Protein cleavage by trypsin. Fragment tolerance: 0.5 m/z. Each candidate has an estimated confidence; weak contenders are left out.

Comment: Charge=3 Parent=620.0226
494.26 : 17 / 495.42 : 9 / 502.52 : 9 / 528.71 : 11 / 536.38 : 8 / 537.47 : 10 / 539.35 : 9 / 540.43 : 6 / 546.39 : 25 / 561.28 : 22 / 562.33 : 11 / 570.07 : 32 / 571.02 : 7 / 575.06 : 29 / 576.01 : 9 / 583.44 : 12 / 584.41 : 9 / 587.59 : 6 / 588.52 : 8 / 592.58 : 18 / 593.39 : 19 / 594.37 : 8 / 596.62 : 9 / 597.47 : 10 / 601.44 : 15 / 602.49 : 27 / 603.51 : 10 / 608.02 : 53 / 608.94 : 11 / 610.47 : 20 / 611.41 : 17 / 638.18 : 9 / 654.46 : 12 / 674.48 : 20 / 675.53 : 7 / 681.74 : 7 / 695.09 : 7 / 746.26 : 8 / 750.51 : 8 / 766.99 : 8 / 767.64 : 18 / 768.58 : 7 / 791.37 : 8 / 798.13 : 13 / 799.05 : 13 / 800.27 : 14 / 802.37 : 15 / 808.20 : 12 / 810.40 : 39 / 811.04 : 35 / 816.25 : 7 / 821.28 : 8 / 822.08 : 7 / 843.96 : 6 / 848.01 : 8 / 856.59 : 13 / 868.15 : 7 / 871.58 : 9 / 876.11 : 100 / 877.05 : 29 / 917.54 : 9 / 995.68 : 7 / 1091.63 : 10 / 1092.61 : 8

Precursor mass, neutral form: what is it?
That works out to 1857.046 Da: (m/z − 1.00728) × 3.

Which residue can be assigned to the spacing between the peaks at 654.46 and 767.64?
Peak-to-peak difference 113.18; matches leucine or isoleucine (L/I), residue mass 113.08.

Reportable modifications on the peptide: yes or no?
None.

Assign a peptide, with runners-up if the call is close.
VKLEIAISSDQIDSVIK
Estimated confidence: 0.99

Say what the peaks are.
y5 561.28, y6 +I 674.48, y7 +Q 802.37, y8 +D 917.54, y10 +SS 1091.63, y10(2+) 546.39, y13(2+) +IAI 695.09, y15(2+) +LE 816.25, b5 583.44, b6 +A 654.46, b7 +I 767.64, b15(2+) 800.27, b16(2+) +I 856.59, y5 M+1 562.33, y6 M+1 675.53, b7 M+1 768.58, y10 M+1 1092.61

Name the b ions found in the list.
b5, b6, b7, b15 and b16.